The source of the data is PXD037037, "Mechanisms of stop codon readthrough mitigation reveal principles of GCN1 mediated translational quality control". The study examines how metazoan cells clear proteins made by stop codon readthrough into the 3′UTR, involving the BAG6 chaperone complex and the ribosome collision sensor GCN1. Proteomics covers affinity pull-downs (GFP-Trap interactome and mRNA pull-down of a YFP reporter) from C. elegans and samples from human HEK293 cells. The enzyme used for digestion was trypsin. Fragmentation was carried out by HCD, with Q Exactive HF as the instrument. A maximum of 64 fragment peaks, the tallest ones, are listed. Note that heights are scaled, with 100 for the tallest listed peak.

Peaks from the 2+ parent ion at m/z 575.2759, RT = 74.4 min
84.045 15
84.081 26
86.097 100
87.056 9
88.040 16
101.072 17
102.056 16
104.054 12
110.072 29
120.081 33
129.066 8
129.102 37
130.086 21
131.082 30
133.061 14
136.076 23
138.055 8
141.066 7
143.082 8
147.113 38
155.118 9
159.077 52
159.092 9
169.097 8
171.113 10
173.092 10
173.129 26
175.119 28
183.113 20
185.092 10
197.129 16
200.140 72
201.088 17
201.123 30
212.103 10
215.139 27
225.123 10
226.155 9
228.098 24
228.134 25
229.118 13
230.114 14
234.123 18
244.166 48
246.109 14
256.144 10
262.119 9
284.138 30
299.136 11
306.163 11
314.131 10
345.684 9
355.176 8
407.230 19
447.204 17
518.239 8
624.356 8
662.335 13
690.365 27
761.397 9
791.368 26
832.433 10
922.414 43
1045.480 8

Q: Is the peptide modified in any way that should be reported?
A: No, none to report.

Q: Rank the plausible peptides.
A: NLMEEQVMR [99%]

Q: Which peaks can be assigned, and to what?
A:
175.119 y1 +R
306.163 y2 +M
662.335 y5 +EQV
791.368 y6 +E
922.414 y7 +M
228.134 b2 +NL
87.056 a1
200.140 a2
84.045 E-H2O immonium
86.097 L/I immonium
101.072 Q immonium
102.056 E immonium
104.054 M immonium

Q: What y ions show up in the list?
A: y1, y2, y5, y6 and y7.